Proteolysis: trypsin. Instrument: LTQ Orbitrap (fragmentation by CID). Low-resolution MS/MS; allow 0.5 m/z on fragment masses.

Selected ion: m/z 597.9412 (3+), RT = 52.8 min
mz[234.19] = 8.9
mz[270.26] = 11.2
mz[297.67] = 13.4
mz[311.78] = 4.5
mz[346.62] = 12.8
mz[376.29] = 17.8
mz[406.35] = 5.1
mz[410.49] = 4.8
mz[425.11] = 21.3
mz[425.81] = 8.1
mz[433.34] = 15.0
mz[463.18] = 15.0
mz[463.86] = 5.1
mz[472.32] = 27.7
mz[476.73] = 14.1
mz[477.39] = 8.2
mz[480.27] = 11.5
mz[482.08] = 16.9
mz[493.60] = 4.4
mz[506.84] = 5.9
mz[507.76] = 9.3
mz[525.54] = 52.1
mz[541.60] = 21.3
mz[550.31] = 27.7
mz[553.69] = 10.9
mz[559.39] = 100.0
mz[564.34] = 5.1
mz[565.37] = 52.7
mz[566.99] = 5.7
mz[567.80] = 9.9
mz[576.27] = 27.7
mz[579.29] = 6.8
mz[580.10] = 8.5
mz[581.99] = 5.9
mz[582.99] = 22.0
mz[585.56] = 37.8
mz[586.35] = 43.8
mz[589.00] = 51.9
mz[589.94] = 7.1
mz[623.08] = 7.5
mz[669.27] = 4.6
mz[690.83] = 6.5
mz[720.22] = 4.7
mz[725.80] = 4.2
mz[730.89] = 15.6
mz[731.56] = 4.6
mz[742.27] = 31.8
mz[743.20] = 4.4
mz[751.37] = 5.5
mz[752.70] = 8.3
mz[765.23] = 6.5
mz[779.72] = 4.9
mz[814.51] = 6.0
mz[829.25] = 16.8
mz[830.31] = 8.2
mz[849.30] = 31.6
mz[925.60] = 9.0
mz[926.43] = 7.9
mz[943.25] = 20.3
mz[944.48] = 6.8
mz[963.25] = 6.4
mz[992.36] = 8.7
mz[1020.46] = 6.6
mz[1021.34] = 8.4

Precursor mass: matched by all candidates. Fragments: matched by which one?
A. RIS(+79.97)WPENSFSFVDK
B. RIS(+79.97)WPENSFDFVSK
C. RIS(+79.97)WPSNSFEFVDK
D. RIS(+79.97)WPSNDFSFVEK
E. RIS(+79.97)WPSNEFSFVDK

B = RIS(+79.97)WPENSFDFVSK.

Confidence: 99%
Peak annotations: p-H3PO4+++ (565.37), b8++ (525.54), y10++ (585.56), y6 (742.27), b6 (849.30), y8++ (472.32), b9-H3PO4++ (550.31), y10-H2O++ (576.27), b6++ (425.11), y8 (943.25), b6-H3PO4++ (376.29), b7++ (482.08), y7 (829.25), b7-H3PO4++ (433.34), y4-NH3 or y8-H2O++ (463.18), b8-H3PO4++ (476.73), y4 (480.27), b2 (270.26), y2 (234.19), y7 iso1 (830.31), b4 (623.08), b7 (963.25), b6-H3PO4 (751.37), b12++ (779.72), b5 (720.22), b5-H3PO4++ (311.78), y6 iso1 (743.20)